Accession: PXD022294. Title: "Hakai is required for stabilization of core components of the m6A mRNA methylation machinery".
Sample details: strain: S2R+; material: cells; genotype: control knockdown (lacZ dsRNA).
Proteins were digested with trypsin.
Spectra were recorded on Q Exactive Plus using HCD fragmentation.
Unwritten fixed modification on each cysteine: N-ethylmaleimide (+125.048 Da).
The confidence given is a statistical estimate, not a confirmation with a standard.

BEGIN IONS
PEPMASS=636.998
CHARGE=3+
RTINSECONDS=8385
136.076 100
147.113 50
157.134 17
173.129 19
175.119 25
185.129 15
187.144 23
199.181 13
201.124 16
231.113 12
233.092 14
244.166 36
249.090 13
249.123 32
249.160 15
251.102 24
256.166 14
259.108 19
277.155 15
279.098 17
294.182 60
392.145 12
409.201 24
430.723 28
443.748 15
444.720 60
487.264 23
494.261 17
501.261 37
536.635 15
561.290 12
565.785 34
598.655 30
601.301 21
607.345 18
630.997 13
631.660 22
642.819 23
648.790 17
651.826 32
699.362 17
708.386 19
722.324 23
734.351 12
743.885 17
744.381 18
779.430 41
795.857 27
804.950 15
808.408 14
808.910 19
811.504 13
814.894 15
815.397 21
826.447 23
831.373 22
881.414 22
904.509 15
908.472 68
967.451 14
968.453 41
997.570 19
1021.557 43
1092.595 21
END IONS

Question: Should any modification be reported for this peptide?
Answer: No, there is none to report.

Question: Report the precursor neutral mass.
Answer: The neutral mass is 1907.972 Da, from (m/z − 1.00728) × 3.

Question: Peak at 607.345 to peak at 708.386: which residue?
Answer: Between the peaks lies a gap of 101.041, matching threonine (T), for which the residue mass is 101.048.

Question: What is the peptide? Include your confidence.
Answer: DGEHKIHALEATIAEFK
Chance of being right: 0.99

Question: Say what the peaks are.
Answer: y1 (147.113), internal AL-CO (157.134), internal AL (185.129), y2-NH3 (277.155), y2 (294.182), b7++ (409.201), b8++ (444.720), y4 (494.261), b9++ (501.261), y14+++ (536.635), b10++ (565.785), y16+++ (598.655), b11++ (601.301), y5 (607.345), p-H2O+++ (630.997), b12-H2O++ (642.819), b12++ (651.826), b13-H2O++ (699.362), y6 (708.386), b14++ (743.885), b14++ iso1 (744.381), y7 (779.430), b15++ (808.408), b15++ iso1 (808.910), y8 (908.472), y9 (1021.557), y10 (1092.595)